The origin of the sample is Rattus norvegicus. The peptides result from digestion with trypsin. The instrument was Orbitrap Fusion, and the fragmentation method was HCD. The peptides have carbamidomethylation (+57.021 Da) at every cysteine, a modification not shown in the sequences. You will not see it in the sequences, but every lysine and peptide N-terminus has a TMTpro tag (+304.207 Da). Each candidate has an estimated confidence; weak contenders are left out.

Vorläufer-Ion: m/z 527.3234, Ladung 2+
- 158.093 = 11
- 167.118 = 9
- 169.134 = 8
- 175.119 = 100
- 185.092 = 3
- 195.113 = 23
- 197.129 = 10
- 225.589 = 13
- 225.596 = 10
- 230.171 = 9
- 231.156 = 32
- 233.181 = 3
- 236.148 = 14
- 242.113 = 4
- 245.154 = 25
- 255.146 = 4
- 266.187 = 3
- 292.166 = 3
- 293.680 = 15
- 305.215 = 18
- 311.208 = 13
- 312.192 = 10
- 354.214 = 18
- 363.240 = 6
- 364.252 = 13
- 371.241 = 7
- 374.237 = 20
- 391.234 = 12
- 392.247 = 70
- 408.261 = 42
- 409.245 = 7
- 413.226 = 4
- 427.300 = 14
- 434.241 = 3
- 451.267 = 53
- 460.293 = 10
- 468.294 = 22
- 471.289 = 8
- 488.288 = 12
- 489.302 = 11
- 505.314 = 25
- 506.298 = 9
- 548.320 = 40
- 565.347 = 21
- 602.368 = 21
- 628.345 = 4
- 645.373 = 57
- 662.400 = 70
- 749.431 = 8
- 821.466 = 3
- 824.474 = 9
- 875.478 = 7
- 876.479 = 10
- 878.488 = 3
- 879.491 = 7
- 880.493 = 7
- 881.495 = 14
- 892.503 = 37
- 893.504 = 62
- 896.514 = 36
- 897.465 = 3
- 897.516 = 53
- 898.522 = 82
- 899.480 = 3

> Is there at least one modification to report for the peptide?
Modifications to report: none.

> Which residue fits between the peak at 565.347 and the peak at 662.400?
A gap of 97.053 fits proline (P), residue mass 97.053.

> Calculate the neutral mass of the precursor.
From (m/z − 1.00728) × 2 we get 1052.632 Da.

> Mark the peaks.
- y1 +R, 175.119
- y3 +PV, 371.241
- y4 +P, 468.294
- y5 +P, 565.347
- y6 +P, 662.400
- b1 +S, 392.247
- b2 +P, 489.302
- y1-NH3, 158.093
- y3-NH3, 354.214
- y4-NH3, 451.267
- y5-NH3, 548.320
- y6-NH3, 645.373
- b2-H2O, 471.289
- a1, 364.252
- int PPP, 292.166
- int PPPV, 391.234
- int PPPPV, 488.288
- intact tag, 305.215

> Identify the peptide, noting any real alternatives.
SPPPPVR 95%

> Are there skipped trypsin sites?
Missed sites: 0.

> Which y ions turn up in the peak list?
y1, y3, y4, y5 and y6.